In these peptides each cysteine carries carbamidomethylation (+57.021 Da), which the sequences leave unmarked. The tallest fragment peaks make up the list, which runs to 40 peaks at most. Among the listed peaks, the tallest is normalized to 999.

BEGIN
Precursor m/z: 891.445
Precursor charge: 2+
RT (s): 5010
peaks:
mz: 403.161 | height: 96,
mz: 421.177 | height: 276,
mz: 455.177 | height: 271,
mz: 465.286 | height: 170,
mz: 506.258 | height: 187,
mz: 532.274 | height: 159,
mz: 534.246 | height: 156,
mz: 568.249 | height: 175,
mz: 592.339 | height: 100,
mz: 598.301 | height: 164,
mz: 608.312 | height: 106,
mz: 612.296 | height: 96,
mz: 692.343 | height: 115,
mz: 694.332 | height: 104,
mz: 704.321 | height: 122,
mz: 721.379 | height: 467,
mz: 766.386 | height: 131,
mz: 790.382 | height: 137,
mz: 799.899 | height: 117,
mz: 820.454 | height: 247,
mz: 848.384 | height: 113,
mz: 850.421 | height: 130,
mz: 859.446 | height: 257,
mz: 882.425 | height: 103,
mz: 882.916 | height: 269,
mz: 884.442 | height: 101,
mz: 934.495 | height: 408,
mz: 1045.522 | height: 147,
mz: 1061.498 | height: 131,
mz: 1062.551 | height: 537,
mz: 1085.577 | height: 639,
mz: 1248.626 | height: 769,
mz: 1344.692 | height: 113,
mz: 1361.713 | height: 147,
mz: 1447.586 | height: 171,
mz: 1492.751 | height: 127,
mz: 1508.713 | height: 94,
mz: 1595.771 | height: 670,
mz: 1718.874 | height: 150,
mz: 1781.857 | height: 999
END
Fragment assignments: 403.161 [b4-H2O] | 421.177 [b4] | 506.258 [a5] | 534.246 [b5] | 592.339 [y5] | 721.379 [y6] | 820.454 [y7] | 848.384 [b7] | 859.446 [parent-CH4SO²⁺] | 882.425 [parent-H2O²⁺] | 882.916 [parent-NH3²⁺] | 934.495 [y8] | 1045.522 [y9-NH3] | 1061.498 [b9] | 1062.551 [y9] | 1248.626 [y10] | 1344.692 [y11-NH3] | 1361.713 [y11] | 1595.771 [y13]
Peptide candidates: {"SVSM[Oxidation]LWQNVEQFAVK": "99%"}
Modified residues: oxidation on M4
Formula: C80H124N20O24S
Theoretical neutral mass: 1780.8818 Da
Explained intensity: 55%
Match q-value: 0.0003
Observed mass: 1780.875 Da
Residues the ladder does not order: S1-V2, S3-M4, Q11-K15

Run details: Cleaved with trypsin. MS/MS acquired on timsTOF Pro.